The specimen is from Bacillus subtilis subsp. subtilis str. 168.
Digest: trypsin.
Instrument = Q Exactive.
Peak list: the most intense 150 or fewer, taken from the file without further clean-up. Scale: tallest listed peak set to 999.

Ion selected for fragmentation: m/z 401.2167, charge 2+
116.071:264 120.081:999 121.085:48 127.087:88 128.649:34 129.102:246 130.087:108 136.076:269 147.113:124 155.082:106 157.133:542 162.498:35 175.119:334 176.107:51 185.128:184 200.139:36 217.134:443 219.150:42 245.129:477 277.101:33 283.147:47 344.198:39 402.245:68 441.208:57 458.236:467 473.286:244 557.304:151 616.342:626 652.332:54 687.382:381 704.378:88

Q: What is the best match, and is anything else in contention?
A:
1. PFVPGER 95%

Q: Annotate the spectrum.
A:
  175.119 y1
  458.236 y4
  557.304 y5
  704.378 y6
  245.129 b2
  344.198 b3
  441.208 y4-NH3
  217.134 a2
  127.087 internal PG-CO
  155.082 internal PG
  120.081 F immonium
  121.085 F immonium isotope

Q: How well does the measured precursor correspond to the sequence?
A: theoretical_mz=401.2163; error=+0.9 ppm.

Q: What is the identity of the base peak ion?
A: m/z 120.081: F immonium, the immonium ion of phenylalanine.

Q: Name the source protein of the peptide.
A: Surfactin synthase subunit 1 (srfAA, P27206), residues 2904 to 2910; number of other genes with the same peptide: 1.

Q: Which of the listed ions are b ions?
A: b2 and b3.